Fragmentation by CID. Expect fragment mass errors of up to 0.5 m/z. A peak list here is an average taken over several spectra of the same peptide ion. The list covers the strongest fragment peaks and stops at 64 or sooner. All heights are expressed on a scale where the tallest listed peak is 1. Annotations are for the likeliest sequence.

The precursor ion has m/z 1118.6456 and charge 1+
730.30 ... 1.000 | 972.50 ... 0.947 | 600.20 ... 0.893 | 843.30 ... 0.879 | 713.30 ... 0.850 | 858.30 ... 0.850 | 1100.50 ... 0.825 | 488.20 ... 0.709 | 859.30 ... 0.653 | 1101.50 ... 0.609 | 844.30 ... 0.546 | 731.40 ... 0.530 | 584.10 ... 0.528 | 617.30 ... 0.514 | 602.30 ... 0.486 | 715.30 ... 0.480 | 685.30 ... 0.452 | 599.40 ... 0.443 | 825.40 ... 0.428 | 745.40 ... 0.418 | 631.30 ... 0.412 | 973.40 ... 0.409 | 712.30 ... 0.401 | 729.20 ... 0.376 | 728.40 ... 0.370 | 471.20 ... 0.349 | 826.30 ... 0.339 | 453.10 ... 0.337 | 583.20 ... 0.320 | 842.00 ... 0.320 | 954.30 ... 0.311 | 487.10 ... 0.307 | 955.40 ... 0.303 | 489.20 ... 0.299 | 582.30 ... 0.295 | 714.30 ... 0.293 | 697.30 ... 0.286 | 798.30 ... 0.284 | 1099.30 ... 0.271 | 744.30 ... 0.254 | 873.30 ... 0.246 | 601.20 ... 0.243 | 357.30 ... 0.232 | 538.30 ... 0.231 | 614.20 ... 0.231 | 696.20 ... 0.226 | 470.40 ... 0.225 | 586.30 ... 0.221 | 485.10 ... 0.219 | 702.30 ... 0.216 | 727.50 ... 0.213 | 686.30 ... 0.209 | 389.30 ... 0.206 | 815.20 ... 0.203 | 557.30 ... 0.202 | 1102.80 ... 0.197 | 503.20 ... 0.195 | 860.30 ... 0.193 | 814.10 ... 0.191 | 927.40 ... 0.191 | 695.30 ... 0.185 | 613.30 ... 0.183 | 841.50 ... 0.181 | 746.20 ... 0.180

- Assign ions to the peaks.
  488.20 y4; 617.30 y5; 745.40 y6; 858.30 y7; 631.30 b5; 730.30 b6; 972.50 b8; 471.20 y4-NH3; 613.30 b5-H2O; 712.30 b6-H2O; 825.40 b7-H2O; 702.30 a6; 1100.50 prec-H2O; 489.20 y4 isotope; 731.40 b6 isotope; 973.40 b8 isotope

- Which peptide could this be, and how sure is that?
  FLLQEVLEK
Confidence in the match: 0.99
Also possible: none close